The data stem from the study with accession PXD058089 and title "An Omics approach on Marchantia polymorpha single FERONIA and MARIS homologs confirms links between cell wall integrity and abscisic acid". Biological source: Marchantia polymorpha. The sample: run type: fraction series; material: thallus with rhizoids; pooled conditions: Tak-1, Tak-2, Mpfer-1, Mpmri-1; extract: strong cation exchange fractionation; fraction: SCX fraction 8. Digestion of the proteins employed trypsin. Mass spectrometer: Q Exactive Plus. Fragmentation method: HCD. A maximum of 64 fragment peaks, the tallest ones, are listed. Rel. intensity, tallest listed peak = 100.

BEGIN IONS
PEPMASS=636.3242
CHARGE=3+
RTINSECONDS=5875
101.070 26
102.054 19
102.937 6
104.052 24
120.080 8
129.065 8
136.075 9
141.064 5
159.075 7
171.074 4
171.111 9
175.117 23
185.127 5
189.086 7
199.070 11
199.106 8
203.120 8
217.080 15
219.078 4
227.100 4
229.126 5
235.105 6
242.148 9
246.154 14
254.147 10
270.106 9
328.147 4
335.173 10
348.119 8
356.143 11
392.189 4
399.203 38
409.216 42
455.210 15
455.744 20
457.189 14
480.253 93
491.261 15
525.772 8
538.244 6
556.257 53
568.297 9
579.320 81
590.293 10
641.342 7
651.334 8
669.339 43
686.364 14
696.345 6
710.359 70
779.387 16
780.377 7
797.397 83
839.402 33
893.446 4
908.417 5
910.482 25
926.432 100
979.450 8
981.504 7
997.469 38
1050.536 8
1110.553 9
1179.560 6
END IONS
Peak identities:
175.117 y1
246.154 y2
409.216 y3
480.253 y4
579.320 y5
710.359 y6
839.402 y7
926.432 y8
997.469 y9
1110.553 y10
199.106 b2
328.147 b3
457.189 b4
556.257 b5
669.339 b6
797.397 b7
910.482 b8
229.126 y2-17
392.189 y3-17
908.417 y8-18
455.210 y8-17^2+
979.450 y9-18
538.244 b5-18
651.334 b6-18
779.387 b7-18
780.377 b7-17
893.446 b8-17
1050.536 b10-18
171.111 a2
641.342 a6
141.064 internal AS-18
159.075 internal AS
185.127 internal IA
189.086 internal SE-28
199.070 internal SE-18
217.080 internal SE
227.100 internal PE
235.105 internal AY
242.148 internal IQ
348.119 internal SEM
356.143 internal PEE
568.297 internal PEEVI
696.345 internal PEEVIQ
101.070 immonium Q
102.054 immonium E
104.052 immonium M
136.075 immonium Y
Proposed peptides: {"TPEEVIQIASEMVAYAR": "very high, 98%"}
Molecular formula: C83H135N21O28S
Error: +0.1 ppm
Bonds covered: 15 of 16
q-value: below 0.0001
Protein match: 2-isopropylmalate synthase (AXG93_1200s1730, A0A176WL07)
Species: Marchantia polymorpha
Residues the ladder does not order: T1-P2